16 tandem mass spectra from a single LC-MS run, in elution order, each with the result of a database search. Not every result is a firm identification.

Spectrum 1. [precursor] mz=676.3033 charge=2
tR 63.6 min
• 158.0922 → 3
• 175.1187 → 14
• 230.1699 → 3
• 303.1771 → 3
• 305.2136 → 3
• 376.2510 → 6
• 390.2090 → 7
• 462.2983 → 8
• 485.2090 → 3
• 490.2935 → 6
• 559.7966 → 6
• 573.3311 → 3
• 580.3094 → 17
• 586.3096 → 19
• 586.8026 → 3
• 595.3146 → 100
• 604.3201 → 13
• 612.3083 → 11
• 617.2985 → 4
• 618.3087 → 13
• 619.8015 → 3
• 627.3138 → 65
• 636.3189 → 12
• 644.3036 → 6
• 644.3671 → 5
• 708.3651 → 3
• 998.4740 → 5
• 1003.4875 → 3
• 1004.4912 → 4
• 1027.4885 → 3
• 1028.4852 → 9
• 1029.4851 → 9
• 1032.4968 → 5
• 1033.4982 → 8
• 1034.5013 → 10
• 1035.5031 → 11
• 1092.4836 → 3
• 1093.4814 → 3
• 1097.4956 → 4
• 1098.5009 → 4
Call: [TMTpro]-ANM[Oxidation]ASS[Phospho]SQR, weak, 60%; alternatively [TMTpro]-ANM[Oxidation]AS[Phospho]SSQR, very weak, 35%
Fragment assignments for the leading candidate: 627.3138: prec-H3PO4²⁺; 175.1187: y1; 462.2983: a2; 390.2090: y3; 376.2510: b1; 490.2935: b2; 644.3036: prec-CH4SO²⁺; 644.3671: b4-CH4SO; 617.2985: y6-H3PO4; 158.0922: y1-NH3; 303.1771: y2; 305.2136: intact tag; 708.3651: b4; 573.3311: b3-CH4SO

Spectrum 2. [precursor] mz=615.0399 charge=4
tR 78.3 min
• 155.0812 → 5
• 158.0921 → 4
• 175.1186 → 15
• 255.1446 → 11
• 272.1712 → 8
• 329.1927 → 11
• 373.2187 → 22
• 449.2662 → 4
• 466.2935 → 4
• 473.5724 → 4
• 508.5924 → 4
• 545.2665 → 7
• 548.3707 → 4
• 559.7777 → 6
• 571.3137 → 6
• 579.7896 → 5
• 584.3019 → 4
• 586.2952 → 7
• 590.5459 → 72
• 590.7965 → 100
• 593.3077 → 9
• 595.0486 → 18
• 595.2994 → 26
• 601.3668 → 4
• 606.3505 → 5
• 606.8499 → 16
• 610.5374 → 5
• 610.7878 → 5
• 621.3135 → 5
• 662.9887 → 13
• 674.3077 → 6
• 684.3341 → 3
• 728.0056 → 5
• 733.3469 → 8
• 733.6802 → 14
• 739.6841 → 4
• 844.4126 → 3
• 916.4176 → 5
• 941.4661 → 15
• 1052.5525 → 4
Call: [TMTpro]-SGQGSDRGS[Phospho]GSRPGIEGDTPR, strong, 85%; alternatively [TMTpro]-SGQGS[Phospho]DRGSGSRPGIEGDTPR, very weak, 10%
Fragment assignments for the leading candidate: 590.7965: prec-H3PO4⁴⁺ isotope; 590.5459: prec-H3PO4⁴⁺; 373.2187: y3; 941.4661: y9; 175.1186: y1; 255.1446: y2-NH3; 272.1712: y2; 545.2665: y5; 674.3077: y6; 559.7777: b9-H3PO4²⁺; 621.3135: y12²⁺; 610.7878: prec-NH3⁴⁺; 610.5374: prec-H2O⁴⁺; 155.0812: PG internal; 449.2662: b2; 158.0921: y1-NH3; 684.3341: y14-H3PO4²⁺; 844.4126: y8

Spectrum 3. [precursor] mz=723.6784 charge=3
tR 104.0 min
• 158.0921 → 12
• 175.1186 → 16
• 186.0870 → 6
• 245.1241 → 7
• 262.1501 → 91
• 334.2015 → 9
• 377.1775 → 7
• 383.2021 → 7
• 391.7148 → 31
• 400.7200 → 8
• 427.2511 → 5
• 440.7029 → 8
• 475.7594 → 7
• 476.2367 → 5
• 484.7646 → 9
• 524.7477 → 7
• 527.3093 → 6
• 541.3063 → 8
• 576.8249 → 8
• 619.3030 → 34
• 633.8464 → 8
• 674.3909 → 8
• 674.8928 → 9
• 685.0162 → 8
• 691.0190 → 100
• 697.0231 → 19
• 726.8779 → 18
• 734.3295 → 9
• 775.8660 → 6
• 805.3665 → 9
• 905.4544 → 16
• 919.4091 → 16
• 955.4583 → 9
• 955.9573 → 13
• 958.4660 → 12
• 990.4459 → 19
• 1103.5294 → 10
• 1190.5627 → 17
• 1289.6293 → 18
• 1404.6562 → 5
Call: [TMTpro]-RHS[Phospho]DVSLANADLEDSR, very strong, 99%
Fragment assignments: 691.0190: prec-H3PO4³⁺; 262.1501: y2; 619.3030: y5; 391.7148: b4-H3PO4²⁺; 990.4459: y9; 1289.6293: y12; 726.8779: b11-H3PO4²⁺; 1190.5627: y11; 905.4544: b14-H3PO4²⁺; 175.1186: y1; 919.4091: y8; 158.0921: y1-NH3; 1103.5294: y10; 734.3295: y6; 484.7646: b6-H3PO4²⁺; 805.3665: y7; 334.2015: b3-H3PO4²⁺; 633.8464: b9-H3PO4²⁺; 440.7029: b4²⁺; 576.8249: b8-H3PO4²⁺; 541.3063: b7-H3PO4²⁺; 377.1775: y3; 245.1241: y2-NH3; 524.7477: b6-H2O²⁺; 186.0870: AN internal; 775.8660: b11²⁺; 1404.6562: y13

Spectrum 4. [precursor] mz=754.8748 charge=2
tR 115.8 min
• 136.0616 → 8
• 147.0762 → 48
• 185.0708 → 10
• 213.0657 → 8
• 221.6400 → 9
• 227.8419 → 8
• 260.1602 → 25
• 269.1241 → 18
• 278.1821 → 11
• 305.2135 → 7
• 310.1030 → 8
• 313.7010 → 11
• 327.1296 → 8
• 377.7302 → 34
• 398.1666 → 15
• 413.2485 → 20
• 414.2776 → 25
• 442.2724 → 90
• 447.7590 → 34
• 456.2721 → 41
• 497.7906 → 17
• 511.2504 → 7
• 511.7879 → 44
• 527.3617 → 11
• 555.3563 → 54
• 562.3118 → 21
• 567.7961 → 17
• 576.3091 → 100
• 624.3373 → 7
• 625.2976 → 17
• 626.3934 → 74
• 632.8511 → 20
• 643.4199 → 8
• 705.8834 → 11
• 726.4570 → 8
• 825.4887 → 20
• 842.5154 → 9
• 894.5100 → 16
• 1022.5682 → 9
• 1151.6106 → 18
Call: [TMTpro]-HLAQAS[Phospho]QELQ, very strong, 99%
Fragment assignments: 576.3091: b8-H3PO4²⁺; 442.2724: b1; 626.3934: b3; 555.3563: b2; 147.0762: y1; 511.7879: b7-H3PO4²⁺; 447.7590: b6-H3PO4²⁺; 414.2776: a1; 260.1602: y2; 632.8511: b9-H3PO4²⁺; 825.4887: b5; 413.2485: b5²⁺; 1151.6106: b8-H3PO4; 625.2976: b8²⁺; 894.5100: b6-H3PO4; 527.3617: a2; 705.8834: prec-H3PO4²⁺; 1022.5682: b7-H3PO4; 305.2135: intact tag

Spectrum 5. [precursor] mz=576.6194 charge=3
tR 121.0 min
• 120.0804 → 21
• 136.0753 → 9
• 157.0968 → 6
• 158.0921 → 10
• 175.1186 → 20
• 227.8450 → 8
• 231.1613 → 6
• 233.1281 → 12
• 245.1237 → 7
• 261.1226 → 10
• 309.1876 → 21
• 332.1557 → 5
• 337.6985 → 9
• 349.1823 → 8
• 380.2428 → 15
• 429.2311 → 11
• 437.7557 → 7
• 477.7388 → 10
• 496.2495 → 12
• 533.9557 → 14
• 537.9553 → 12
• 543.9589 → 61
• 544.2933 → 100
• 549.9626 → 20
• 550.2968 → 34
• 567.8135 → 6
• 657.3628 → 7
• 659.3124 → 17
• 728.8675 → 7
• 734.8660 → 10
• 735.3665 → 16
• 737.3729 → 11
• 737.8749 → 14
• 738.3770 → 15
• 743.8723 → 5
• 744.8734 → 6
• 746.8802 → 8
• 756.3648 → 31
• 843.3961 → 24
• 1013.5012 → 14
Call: [TMTpro]-RSS[Phospho]GISPYFSSR, moderate, 75%; alternatively [TMTpro]-RS[Phospho]SGISPYFSSR, very weak, 20%
Fragment assignments for the leading candidate: 544.2933: prec-H3PO4³⁺ isotope; 543.9589: prec-H3PO4³⁺; 756.3648: y6; 843.3961: y7; 309.1876: b3-H3PO4²⁺; 120.0804: immonium F; 175.1186: y1; 659.3124: y5; 1013.5012: y9; 496.2495: y4; 233.1281: PY-CO internal; 477.7388: b6-H2O²⁺; 261.1226: PY internal; 158.0921: y1-NH3; 136.0753: immonium Y; 337.6985: b4-H3PO4²⁺; 349.1823: y3; 245.1237: y2-NH3; 437.7557: b6-H3PO4²⁺; 567.8135: b8-H3PO4²⁺; 231.1613: b1²⁺; 332.1557: y3-NH3

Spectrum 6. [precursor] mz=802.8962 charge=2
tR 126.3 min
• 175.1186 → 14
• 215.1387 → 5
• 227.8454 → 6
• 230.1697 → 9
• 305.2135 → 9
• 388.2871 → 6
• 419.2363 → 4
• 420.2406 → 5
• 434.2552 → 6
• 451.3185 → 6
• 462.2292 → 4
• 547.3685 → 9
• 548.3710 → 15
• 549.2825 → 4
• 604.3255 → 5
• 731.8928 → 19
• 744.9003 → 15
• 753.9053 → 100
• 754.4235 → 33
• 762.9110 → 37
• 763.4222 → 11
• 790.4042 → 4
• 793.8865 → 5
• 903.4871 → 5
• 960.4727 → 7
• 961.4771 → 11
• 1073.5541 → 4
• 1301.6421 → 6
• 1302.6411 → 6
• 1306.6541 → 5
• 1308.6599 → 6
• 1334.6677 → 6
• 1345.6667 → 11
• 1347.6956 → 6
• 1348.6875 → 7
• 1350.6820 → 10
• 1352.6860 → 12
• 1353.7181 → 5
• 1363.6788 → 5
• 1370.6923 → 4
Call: [TMTpro]-ETS[Phospho]INTLGTER, moderate, 70%; alternatively [TMTpro]-ET[Phospho]SINTLGTER, very weak, 25%
Fragment assignments for the leading candidate: 753.9053: prec-H3PO4²⁺; 175.1186: y1; 305.2135: intact tag; 434.2552: b1; 604.3255: b3-H3PO4; 903.4871: y8; 793.8865: prec-H2O²⁺; 1073.5541: y10-H3PO4; 790.4042: y7; 462.2292: y4

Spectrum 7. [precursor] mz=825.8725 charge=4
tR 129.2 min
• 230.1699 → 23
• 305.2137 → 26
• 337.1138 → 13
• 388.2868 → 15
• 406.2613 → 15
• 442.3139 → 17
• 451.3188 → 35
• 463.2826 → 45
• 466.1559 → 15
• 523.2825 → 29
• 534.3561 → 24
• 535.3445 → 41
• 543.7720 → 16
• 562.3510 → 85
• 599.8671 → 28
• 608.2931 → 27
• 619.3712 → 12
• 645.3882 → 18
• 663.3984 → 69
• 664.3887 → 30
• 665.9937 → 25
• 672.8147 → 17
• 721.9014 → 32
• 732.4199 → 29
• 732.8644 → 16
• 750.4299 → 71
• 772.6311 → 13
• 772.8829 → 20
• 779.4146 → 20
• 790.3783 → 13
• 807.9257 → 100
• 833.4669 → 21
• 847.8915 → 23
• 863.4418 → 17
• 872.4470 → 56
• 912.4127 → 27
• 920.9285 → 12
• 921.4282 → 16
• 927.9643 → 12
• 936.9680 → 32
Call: [TMTpro]-TGVTSTS[Phospho]DS[Phospho]EEEGDDQEGEK[TMTpro]K[TMTpro], weak, 60%; alternatively [TMTpro]-TGVTST[Phospho]S[Phospho]DSEEEGDDQEGEK[TMTpro]K[TMTpro], very weak, 15%; alternatively [TMTpro]-TGVTST[Phospho]SDS[Phospho]EEEGDDQEGEK[TMTpro]K[TMTpro], very weak, 10%
Fragment assignments for the leading candidate: 562.3510: b3; 750.4299: b5; 663.3984: b4; 463.2826: b2; 535.3445: y4²⁺; 451.3188: y1; 732.4199: b5-H2O; 599.8671: y5²⁺; 305.2137: intact tag; 534.3561: a3; 833.4669: b6-H2O; 645.3882: b4-H2O; 442.3139: y2²⁺; 863.4418: y10-NH3²⁺; 406.2613: b1; 619.3712: GEK[TMTpro] internal; 927.9643: y11-NH3²⁺

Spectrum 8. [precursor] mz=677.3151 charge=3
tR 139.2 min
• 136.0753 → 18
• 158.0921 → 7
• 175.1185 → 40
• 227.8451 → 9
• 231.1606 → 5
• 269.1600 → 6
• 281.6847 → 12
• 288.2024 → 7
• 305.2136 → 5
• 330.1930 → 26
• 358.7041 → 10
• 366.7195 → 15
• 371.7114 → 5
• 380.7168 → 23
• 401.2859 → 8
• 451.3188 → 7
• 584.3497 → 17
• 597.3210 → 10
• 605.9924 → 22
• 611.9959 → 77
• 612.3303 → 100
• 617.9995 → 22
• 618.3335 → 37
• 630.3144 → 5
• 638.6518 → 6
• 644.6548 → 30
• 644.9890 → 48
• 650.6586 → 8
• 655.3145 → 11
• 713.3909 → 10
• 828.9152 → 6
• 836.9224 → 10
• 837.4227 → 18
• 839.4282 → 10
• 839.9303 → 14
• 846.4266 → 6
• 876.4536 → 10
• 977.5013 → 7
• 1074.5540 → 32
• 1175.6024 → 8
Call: [TMTpro]-RES[Phospho]TPTYENS[Phospho]LLR, very strong, 98%
Fragment assignments: 644.9890: prec-H3PO4³⁺ isotope; 175.1185: y1; 1074.5540: y9-H3PO4; 644.6548: prec-H3PO4³⁺; 330.1930: b3-H3PO4²⁺; 380.7168: b4-H3PO4²⁺; 136.0753: immonium Y; 584.3497: y5-H3PO4; 876.4536: y7-H3PO4; 713.3909: y6-H3PO4; 1175.6024: y10-H3PO4; 401.2859: y3; 977.5013: y8-H3PO4; 288.2024: y2; 158.0921: y1-NH3; 305.2136: intact tag; 231.1606: b1²⁺

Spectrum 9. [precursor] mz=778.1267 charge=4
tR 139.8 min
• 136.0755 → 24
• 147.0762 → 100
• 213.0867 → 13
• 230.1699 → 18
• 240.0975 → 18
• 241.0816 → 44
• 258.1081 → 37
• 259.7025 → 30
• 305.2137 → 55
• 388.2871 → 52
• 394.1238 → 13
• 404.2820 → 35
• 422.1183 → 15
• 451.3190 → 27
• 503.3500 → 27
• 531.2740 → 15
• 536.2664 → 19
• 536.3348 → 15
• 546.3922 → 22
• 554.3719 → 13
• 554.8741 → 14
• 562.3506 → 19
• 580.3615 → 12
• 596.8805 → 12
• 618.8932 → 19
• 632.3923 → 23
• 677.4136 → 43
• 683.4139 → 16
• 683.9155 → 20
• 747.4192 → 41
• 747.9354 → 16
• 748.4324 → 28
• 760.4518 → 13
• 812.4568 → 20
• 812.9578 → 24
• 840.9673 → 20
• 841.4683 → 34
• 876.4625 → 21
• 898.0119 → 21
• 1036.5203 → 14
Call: [TMTpro]-VVEDEGS[Phospho]SVEM[Oxidation]EQK[TMTpro]T[Phospho]PEK[TMTpro], weak, 55%; alternatively [TMTpro]-VVEDEGSS[Phospho]VEM[Oxidation]EQK[TMTpro]T[Phospho]PEK[TMTpro], weak, 45%
Fragment assignments for the leading candidate: 305.2137: intact tag; 677.4136: y3; 747.4192: b4; 404.2820: b1; 503.3500: b2; 451.3190: y1; 632.3923: b3; 876.4625: b5; 562.3506: y2-H2O; 760.4518: y4-H3PO4; 596.8805: y5-H3PO4²⁺; 580.3615: y2

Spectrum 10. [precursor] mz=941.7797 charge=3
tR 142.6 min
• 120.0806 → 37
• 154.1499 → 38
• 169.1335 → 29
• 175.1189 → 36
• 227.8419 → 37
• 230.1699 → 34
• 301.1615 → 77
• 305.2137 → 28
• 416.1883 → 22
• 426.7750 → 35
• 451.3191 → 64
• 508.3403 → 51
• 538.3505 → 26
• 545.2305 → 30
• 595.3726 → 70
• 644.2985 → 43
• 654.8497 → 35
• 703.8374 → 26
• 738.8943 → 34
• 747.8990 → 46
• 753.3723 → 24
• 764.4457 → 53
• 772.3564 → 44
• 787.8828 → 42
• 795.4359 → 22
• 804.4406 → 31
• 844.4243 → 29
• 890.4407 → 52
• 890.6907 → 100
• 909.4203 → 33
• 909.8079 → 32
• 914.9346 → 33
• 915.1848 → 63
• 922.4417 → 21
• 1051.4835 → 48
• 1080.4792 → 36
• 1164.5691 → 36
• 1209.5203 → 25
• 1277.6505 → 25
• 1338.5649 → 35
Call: [TMTpro]-QESSGEEIIM[Oxidation]GDPAQS[Phospho]PESK[TMTpro], strong, 90%
Fragment assignments: 451.3191: y1; 764.4457: y4; 1051.4835: b7; 1164.5691: b8; 305.2137: intact tag; 538.3505: y2; 1277.6505: b9; 922.4417: b6

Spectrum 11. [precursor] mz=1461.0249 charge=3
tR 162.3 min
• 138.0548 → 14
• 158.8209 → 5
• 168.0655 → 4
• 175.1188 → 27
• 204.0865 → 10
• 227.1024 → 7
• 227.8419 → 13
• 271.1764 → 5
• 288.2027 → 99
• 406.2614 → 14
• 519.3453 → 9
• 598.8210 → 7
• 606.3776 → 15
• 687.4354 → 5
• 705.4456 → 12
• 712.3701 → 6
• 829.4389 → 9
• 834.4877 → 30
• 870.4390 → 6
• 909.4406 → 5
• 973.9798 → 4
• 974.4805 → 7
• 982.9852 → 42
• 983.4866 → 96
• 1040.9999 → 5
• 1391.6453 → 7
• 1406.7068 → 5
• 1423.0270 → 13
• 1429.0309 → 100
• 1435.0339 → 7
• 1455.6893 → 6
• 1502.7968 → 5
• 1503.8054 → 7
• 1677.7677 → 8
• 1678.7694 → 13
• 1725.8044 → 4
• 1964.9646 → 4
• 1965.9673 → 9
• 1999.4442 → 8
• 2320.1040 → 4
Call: [TMTpro]-TLSVEPSQQLDTAS[Phospho]TEETDPETSQPEPNRPSELDLR, very weak, 35%; alternatively [TMTpro]-TLSVEPSQQLDTAST[Phospho]EETDPETSQPEPNRPSELDLR, very weak, 15%; alternatively [TMTpro]-TLSVEPSQQLDT[Phospho]ASTEETDPETSQPEPNRPSELDLR, very weak, 15%; alternatively [TMTpro]-TLSVEPSQQLDTASTEET[Phospho]DPETSQPEPNRPSELDLR, very weak, 15%
Fragment assignments for the leading candidate: 288.2027: y2; 983.4866: y17²⁺ isotope; 982.9852: y17²⁺; 834.4877: b5; 175.1188: y1; 606.3776: b3; 406.2614: b1; 705.4456: b4; 829.4389: y7; 1965.9673: y17 isotope; 519.3453: b2; 1503.8054: b11 isotope; 598.8210: y10²⁺; 974.4805: y17-NH3²⁺; 227.1024: EP internal; 1502.7968: b11; 271.1764: y2-NH3; 687.4354: b4-H2O; 973.9798: y17-H2O²⁺; 1964.9646: y17

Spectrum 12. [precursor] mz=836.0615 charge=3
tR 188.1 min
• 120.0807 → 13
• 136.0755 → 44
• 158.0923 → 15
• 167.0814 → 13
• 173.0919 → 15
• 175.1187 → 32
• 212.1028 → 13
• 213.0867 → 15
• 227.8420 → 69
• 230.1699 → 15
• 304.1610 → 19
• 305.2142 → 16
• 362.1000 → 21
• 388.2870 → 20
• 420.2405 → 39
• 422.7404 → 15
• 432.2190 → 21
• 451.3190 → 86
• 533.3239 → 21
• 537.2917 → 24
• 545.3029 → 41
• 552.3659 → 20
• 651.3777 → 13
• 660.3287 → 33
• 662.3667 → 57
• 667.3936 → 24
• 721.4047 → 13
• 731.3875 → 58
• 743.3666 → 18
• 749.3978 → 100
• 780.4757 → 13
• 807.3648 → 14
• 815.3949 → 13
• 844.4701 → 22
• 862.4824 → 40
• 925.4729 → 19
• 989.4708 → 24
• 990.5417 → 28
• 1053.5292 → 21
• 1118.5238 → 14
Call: [TMTpro]-DLESLQTAEQS[Phospho]LM[Oxidation]DLQER, moderate, 70%; alternatively [TMTpro]-DLESLQT[Phospho]AEQSLM[Oxidation]DLQER, very weak, 30%
Fragment assignments for the leading candidate: 749.3978: b4; 731.3875: b4-H2O; 662.3667: b3; 545.3029: y4; 862.4824: b5; 420.2405: b1; 660.3287: y5; 175.1187: y1; 990.5417: b6; 989.4708: y8-H3PO4; 844.4701: b5-H2O; 533.3239: b2; 432.2190: y3; 304.1610: y2; 743.3666: y6-CH4SO; 305.2142: intact tag; 173.0919: TA internal; 158.0923: y1-NH3; 807.3648: y6; 721.4047: a4

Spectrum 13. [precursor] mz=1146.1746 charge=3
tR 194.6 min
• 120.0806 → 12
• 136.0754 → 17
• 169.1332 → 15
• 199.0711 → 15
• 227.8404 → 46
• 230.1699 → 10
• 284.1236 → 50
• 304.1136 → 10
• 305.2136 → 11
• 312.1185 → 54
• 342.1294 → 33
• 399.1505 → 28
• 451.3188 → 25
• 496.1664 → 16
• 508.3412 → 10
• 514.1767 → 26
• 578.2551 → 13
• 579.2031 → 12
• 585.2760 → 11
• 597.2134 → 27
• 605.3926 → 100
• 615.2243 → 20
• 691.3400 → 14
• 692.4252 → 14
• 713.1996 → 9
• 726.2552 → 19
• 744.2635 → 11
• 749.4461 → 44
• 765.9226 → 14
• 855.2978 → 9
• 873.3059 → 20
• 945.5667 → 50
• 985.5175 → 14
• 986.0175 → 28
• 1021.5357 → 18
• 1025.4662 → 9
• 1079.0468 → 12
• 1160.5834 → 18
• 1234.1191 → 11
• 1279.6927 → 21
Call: [Acetyl]-AS[Phospho]ESDTEEFYDAPEDVHLGGGYPVGSPGK[TMTpro], weak, 55%; alternatively [Acetyl]-ASES[Phospho]DTEEFYDAPEDVHLGGGYPVGSPGK[TMTpro], very weak, 35%
Fragment assignments for the leading candidate: 605.3926: y3; 312.1185: b3-H3PO4; 284.1236: DAP internal; 945.5667: y7; 749.4461: y5; 342.1294: PED internal; 986.0175: y17²⁺ isotope; 399.1505: b4-H3PO4; 514.1767: b5-H3PO4; 451.3188: y1; 1279.6927: y11; 615.2243: b6-H3PO4; 873.3059: b8-H3PO4; 136.0754: immonium Y; 692.4252: y4; 985.5175: y17²⁺; 691.3400: PEDVHL internal; 578.2551: PEDVH internal; 120.0806: immonium F; 305.2136: intact tag; 744.2635: b7-H3PO4; 508.3412: y2; 304.1136: SDT internal; 713.1996: b6

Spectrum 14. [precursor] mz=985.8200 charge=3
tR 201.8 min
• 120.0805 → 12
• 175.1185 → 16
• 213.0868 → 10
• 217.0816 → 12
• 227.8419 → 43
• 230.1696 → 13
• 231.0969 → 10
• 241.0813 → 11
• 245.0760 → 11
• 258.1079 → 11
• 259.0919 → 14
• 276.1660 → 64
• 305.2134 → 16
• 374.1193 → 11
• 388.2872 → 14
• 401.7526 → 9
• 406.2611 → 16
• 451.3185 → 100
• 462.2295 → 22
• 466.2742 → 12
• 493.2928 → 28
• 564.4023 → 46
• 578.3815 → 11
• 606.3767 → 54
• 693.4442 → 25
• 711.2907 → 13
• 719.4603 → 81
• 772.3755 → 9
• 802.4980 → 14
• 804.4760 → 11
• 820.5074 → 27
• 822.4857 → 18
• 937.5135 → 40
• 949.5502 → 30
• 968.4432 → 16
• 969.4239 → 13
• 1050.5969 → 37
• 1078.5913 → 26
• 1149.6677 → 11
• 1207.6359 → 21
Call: [TMTpro]-TSLITEEEDS[Phospho]TSEVLDEELK[TMTpro], weak, 50%; alternatively [TMTpro]-TSLITEEEDSTS[Phospho]EVLDEELK[TMTpro], very weak, 30%; alternatively [TMTpro]-TSLITEEEDST[Phospho]SEVLDEELK[TMTpro], very weak, 20%
Fragment assignments for the leading candidate: 451.3185: y1; 719.4603: b4; 606.3767: b3; 564.4023: y2; 937.5135: y5; 1050.5969: y6; 949.5502: b6; 493.2928: b2; 820.5074: b5; 1078.5913: b7; 693.4442: y3; 1207.6359: b8; 822.4857: y4; 305.2134: intact tag; 406.2611: b1; 259.0919: EE internal; 802.4980: b5-H2O; 217.0816: SE internal; 1149.6677: y7; 245.0760: ED internal; 804.4760: y4-H2O; 374.1193: EED internal; 578.3815: a3; 241.0813: EE-H2O internal; 213.0868: TE-H2O internal; 231.0969: TE internal

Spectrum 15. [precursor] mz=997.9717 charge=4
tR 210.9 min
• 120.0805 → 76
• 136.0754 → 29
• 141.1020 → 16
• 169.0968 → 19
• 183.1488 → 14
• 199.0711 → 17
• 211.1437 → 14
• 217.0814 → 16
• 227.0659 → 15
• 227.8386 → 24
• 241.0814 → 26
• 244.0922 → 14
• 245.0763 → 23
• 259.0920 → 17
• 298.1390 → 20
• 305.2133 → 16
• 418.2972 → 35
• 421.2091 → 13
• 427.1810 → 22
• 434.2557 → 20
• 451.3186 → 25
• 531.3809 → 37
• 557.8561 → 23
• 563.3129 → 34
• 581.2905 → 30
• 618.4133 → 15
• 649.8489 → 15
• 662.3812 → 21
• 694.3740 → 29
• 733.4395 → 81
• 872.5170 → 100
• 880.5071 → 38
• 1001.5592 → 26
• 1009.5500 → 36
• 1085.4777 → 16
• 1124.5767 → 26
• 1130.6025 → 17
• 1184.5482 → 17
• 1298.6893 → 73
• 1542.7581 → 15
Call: [TMTpro]-LISDFEDTDGEGGAYTDNELDEPAEEPLVSSITR, strong, 90%
Fragment assignments: 872.5170: y8; 733.4395: b4; 120.0805: immonium F; 1298.6893: y12; 880.5071: b5; 531.3809: b2; 1009.5500: b6; 418.2972: b1; 563.3129: y5; 136.0754: immonium Y; 1001.5592: y9; 241.0814: EE-H2O internal; 1124.5767: b7; 245.0763: ED internal; 427.1810: EPAE internal; 662.3812: y6; 298.1390: EPA internal; 169.0968: PA internal; 199.0711: DT-H2O internal; 1130.6025: y10; 259.0920: EE internal; 217.0814: DT internal; 305.2133: intact tag; 141.1020: PA-CO internal; 1542.7581: y14; 618.4133: b3; 227.0659: ED-H2O internal; 649.8489: y12²⁺; 211.1437: PL internal; 183.1488: PL-CO internal; 244.0922: NE internal

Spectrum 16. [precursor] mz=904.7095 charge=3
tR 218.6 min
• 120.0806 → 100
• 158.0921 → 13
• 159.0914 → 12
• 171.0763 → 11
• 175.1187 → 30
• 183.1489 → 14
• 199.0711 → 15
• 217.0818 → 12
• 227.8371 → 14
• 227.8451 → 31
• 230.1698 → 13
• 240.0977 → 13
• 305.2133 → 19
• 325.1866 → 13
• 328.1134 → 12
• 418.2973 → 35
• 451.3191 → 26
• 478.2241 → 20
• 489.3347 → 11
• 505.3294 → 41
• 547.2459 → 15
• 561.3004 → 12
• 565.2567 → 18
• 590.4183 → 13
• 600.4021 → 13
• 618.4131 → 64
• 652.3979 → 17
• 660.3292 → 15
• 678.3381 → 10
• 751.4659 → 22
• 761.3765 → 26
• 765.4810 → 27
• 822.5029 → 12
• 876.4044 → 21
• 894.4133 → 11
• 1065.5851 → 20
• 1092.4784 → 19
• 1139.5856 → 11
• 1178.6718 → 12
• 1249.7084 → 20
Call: [TMTpro]-LSLFSDGDS[Phospho]SESEDT[Phospho]LSSSER, very weak, 25%; alternatively [TMTpro]-LSLFSDGDSS[Phospho]ESEDT[Phospho]LSSSER, very weak, 20%; alternatively [TMTpro]-LSLFSDGDS[Phospho]SESEDTLS[Phospho]SSER, very weak, 15%; alternatively [TMTpro]-LSLFSDGDSS[Phospho]ESEDTLS[Phospho]SSER, very weak, 10%
Fragment assignments for the leading candidate: 120.0806: immonium F; 618.4131: b3; 505.3294: b2; 418.2973: b1; 175.1187: y1; 765.4810: b4; 761.3765: y7-H3PO4; 876.4044: y8-H3PO4; 478.2241: y4; 305.2133: intact tag; 1092.4784: y10-H3PO4; 565.2567: y5; 660.3292: y6-H2O; 199.0711: SE-H2O internal; 547.2459: y5-H2O; 590.4183: a3; 158.0921: y1-NH3; 600.4021: b3-H2O; 217.0818: SE internal; 1139.5856: b8; 678.3381: y6

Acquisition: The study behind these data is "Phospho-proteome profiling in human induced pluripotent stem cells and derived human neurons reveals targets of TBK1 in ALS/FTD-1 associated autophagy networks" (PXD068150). Species sampled: Homo sapiens. Enzyme used for proteolysis: trypsin. Dissociation method: HCD.